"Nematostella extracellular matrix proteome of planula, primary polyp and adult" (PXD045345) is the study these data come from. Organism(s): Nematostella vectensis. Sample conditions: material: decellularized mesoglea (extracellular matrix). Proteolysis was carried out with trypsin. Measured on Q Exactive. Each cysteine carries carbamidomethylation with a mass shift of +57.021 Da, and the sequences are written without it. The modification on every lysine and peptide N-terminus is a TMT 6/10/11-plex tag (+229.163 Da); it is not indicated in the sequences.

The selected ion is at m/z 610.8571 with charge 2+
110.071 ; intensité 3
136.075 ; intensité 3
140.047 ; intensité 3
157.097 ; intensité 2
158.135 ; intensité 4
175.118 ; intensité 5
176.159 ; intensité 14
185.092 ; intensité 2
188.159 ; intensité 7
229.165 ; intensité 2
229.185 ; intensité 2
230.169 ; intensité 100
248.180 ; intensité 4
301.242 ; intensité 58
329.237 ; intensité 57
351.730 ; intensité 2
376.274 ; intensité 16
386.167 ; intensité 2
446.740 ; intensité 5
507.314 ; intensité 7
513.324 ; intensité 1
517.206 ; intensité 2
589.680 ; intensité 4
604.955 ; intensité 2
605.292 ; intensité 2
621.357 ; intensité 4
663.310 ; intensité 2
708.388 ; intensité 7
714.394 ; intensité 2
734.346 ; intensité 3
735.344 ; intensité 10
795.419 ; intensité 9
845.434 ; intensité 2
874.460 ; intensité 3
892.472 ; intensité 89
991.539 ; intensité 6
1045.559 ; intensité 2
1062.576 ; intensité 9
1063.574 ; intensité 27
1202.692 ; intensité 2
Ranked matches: {"VPSSNMK": "99%"}
PTMs: only the fixed ones
Molecular formula: C47[13C]8H95N11[15N]2O15S
Calculated monoisotopic mass: 1219.7000 Da
Error: -0.3 ppm
Explained intensity: 76%
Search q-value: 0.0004
Protein match: DOMON domain-containing protein (NEMVEDRAFT_v1g203479, A7RX71)
Organism: Nematostella vectensis
Observed mass: 1219.700 Da
Residues the ladder does not order: none
Annotation:
m/z 157.097: int PS-CO
m/z 185.092: int PS
m/z 230.169: whole tag
m/z 301.242: a1
m/z 329.237: b1
m/z 376.274: y1
m/z 386.167: int PSSN
m/z 446.740: y6++
m/z 507.314: y2
m/z 513.324: b3
m/z 517.206: int PSSNM
m/z 621.357: y3
m/z 708.388: y4
m/z 714.394: b5
m/z 795.419: y5
m/z 845.434: b6
m/z 874.460: y6-H2O
m/z 892.472: y6